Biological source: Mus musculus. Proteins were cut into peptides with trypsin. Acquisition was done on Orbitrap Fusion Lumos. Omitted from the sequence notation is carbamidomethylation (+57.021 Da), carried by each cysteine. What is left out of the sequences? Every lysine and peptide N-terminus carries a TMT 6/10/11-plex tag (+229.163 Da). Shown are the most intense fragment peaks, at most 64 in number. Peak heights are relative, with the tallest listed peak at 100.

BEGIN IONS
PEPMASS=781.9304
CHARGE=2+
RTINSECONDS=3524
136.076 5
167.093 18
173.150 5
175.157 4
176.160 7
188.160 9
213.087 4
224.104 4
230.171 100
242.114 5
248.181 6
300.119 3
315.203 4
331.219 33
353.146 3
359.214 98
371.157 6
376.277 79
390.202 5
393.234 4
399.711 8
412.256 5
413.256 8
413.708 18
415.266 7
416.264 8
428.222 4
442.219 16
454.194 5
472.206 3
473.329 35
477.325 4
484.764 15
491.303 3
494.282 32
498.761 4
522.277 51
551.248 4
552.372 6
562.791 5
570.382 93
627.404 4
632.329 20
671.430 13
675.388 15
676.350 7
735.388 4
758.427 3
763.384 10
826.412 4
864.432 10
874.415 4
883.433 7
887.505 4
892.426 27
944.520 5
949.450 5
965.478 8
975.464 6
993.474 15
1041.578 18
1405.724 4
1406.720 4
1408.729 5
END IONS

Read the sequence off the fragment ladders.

Precursor m/z = 781.9304, charge = 2+, neutral mass = 1561.846 Da.

From the C-terminus, the y series, with water plus one proton (19.018) as its origin:
y1 376.277: +357.259 = K(+229.16)
y2 473.329: +97.052 = P
y3 570.382: +97.053 = P
y4 671.430: +101.048 = T
y6 887.505: +216.075 = a gap (could be D + T, or E + S, in either order)
y7 944.520: +57.015 = G
y8 1041.578: +97.058 = P
Subtract the last y ion from the whole peptide (MH+): 521.28 = a gap (could be E + Y, after taking off the terminal +229.16, in either order)

b series, N-terminal end first, starting from the mass of a proton (1.007):
b1 359.214: +358.207 = E with the terminal +229.16
b2 522.277: +163.063 = Y
b4 676.350: +154.073 = a gap (could be G + P, in either order)
b5 763.384: +87.034 = S
b6 892.426: +129.042 = E
b7 993.474: +101.048 = T
The last b ion falls 551.37 short of MH+ minus water, which corresponds to a gap of unknown composition

matched_peptide = EYPGSETPPK; calculated_mass = 1561.839 Da.

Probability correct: 0.99
Ion assignments: 136.076 is imm(Y), 224.104 is internal PGS-H2O, 230.171 is whole tag, 242.114 is internal PGS, 331.219 is a1, 359.214 is b1, 371.157 is internal PGSE, 376.277 is y1, 472.206 is internal PGSET, 473.329 is y2, 494.282 is a2, 522.277 is b2, 552.372 is y3-H2O, 570.382 is y3, 671.430 is y4, 676.350 is b4, 735.388 is a5, 763.384 is b5, 864.432 is a6, 874.415 is b6-H2O, 887.505 is y6, 892.426 is b6, 944.520 is y7, 965.478 is a7, 975.464 is b7-H2O, 993.474 is b7, 1041.578 is y8